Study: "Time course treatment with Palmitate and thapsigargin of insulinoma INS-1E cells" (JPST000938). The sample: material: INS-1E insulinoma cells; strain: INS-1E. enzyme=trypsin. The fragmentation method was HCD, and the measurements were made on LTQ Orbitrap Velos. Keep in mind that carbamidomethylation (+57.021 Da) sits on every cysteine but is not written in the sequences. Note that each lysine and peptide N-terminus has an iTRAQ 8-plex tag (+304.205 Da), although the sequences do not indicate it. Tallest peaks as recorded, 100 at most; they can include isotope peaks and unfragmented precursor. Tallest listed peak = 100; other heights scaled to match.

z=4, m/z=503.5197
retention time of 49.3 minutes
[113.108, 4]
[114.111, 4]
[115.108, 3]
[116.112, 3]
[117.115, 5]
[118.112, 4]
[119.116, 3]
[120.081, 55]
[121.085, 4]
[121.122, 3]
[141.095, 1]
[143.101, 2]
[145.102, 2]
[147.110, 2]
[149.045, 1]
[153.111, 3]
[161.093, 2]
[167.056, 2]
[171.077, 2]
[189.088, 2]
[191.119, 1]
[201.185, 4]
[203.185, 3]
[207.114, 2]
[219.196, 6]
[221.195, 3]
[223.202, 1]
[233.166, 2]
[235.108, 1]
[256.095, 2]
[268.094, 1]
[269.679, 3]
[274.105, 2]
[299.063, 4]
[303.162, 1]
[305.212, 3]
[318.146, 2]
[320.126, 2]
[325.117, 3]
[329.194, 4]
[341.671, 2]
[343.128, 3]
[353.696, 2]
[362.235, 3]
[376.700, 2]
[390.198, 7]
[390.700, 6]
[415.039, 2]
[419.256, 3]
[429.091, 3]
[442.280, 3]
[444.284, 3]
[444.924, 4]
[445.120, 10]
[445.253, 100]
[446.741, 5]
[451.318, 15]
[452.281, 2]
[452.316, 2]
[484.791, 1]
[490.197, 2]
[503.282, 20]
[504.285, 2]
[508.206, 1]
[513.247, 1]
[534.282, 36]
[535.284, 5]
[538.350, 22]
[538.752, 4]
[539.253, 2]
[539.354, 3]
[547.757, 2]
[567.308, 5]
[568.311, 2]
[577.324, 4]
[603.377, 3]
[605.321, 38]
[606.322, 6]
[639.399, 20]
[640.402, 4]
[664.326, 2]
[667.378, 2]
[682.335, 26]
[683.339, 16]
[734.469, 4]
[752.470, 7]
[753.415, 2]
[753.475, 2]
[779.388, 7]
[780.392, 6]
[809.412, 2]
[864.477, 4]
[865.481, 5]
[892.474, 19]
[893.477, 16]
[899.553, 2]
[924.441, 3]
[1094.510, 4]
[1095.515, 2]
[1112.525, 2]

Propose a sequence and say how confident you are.
- GGDAFGDTSFLTSK: firm

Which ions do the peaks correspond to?
113.11 tag reporter | 114.11 tag reporter | 115.11 tag reporter | 116.11 tag reporter | 117.12 tag reporter | 118.11 tag reporter | 119.12 tag reporter | 121.12 tag reporter | 256.10 int. GDT-H2O | 269.68 y2 2+ | 274.11 int. GDT | 305.21 cleaved tag | 320.13 int. FGD | 362.24 b1 | 419.26 b2 | 451.32 y1 | 452.32 y1 M+1 | 484.79 y6-H2O 2+ | 534.28 b3 | 535.28 b3 M+1 | 538.35 y2 | 539.35 y2 M+1 | 577.32 a4 | 605.32 b4 | 606.32 b4 M+1 | 639.40 y3 | 640.40 y3 M+1 | 734.47 y4-H2O | 809.41 b6 | 899.55 y5 | 924.44 b7 | 1094.51 b9-H2O | 1095.52 b9-H2O M+1 | 1112.53 b9